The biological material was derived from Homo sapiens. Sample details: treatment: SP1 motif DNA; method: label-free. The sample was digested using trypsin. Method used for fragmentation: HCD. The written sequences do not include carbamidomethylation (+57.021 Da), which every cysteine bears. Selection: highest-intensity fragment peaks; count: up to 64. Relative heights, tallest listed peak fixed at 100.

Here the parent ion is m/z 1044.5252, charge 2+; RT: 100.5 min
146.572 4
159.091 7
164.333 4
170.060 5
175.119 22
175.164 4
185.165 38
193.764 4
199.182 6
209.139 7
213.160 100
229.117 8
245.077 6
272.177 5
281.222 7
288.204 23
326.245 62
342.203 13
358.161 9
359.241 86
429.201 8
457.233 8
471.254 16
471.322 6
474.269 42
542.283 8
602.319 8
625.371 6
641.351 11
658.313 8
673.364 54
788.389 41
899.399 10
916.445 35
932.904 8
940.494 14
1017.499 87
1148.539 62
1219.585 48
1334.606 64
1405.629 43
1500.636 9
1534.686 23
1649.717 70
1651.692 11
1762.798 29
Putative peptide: LVILDEADAMTQDAQN[Deamidated]ALR
Reliability: fairly high, 90%
Calculated mass: 2087.0205 Da | Matched intensity: 86% | Protein: Replication factor C subunit 5 (RFC5, P40937) | Position in protein: 121-139 | Taxon: Homo sapiens | Residues whose order the peaks leave open: L1-V2, A14-Q15
Fragment matches: 175.119 (y1), 185.165 (a2), 213.160 (b2), 229.117 (internal LD), 245.077 (internal DE), 288.204 (y2), 326.245 (b3), 342.203 (internal ILD), 358.161 (internal LDE), 359.241 (y3), 429.201 (internal LDEA), 474.269 (y4), 673.364 (y6), 788.389 (y7), 916.445 (y8), 940.494 (b9), 1017.499 (y9), 1148.539 (y10), 1219.585 (y11), 1334.606 (y12), 1405.629 (y13), 1534.686 (y14), 1649.717 (y15), 1762.798 (y16)